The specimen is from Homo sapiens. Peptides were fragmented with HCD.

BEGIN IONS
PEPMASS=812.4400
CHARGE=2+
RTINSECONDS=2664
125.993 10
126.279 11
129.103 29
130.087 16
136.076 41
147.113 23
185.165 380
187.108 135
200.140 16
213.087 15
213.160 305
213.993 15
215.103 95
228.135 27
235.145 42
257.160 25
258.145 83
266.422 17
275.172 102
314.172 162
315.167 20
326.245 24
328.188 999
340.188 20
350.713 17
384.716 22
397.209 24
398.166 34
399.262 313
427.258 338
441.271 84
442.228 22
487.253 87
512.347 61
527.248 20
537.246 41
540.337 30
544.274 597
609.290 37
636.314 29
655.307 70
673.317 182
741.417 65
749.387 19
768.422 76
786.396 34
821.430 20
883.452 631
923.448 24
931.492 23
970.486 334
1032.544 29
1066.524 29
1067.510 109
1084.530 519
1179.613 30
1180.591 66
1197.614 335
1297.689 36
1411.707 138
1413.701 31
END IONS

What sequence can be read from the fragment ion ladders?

The 2+ precursor ion, m/z 812.4400, has neutral mass 1622.865 Da.

Stepping through the y ions from the C-terminus, beginning from water plus a proton (19.018):
y1 147.113: +128.095 = K
y2 275.172: +128.059 = Q
y4 487.253: +212.081 = a gap that may be D + P (this step gives no order)
y5 544.274: +57.021 = G
y6 673.317: +129.043 = E
y7 786.396: +113.079 = L/I
y8 883.452: +97.056 = P
y9 970.486: +87.034 = S
y10 1084.530: +114.044 = N
y11 1197.614: +113.084 = L/I
y13 1411.707: +214.093 = a gap that may be D + V (this step gives no order)
From: last y ion; to: whole peptide (MH+); difference: 212.17 = a gap that may be L/I + V (this step gives no order)

Reading from the N-terminal end, the b series starts at a proton (1.007):
b2 213.160: +212.153 = a gap that may be L/I + V (this step gives no order)
b3 328.188: +115.028 = D
b4 427.258: +99.070 = V
b5 540.337: +113.079 = L/I
b7 741.417: +201.080 = a gap that may be N + S (this step gives no order)

Combined: (212.153 Da)DVLNSPLEG(212.081 Da)QK. These steps give only the mass of each gap. Any L could be I.

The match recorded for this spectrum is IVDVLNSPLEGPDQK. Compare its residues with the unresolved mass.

212.153: IV, 212.152 by calculation
212.081: PD, 212.080 by calculation
Total: 1622.852 Da calculated, 1622.865 Da from the precursor.

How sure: confident, 99%
Fragment annotation: y1-H2O 129.10; y1-NH3 130.09; y1 147.11; a2 185.17; internal-VD-CO 187.11; internal-LN-CO 200.14; internal-PD 213.09; b2 213.16; internal-VD 215.10; internal-LN 228.14; y2-H2O 257.16; y2-NH3 258.15; y2 275.17; internal-VDV 314.17; internal-LNS 315.17; b3 328.19; internal-PLE 340.19; internal-PLEG 397.21; internal-GPDQ 398.17; a4 399.26; b4 427.26; y8²⁺ 442.23; y4 487.25; a5 512.35; y5-NH3 527.25; b5 540.34; y5 544.27; internal-PLEGPD 609.29; y6-H2O 655.31; y6 673.32; b7 741.42; y7 786.40; y8 883.45; y9 970.49; y10-H2O 1066.52; y10-NH3 1067.51; y10 1084.53; y11-H2O 1179.61; y11-NH3 1180.59; y11 1197.61; y13 1411.71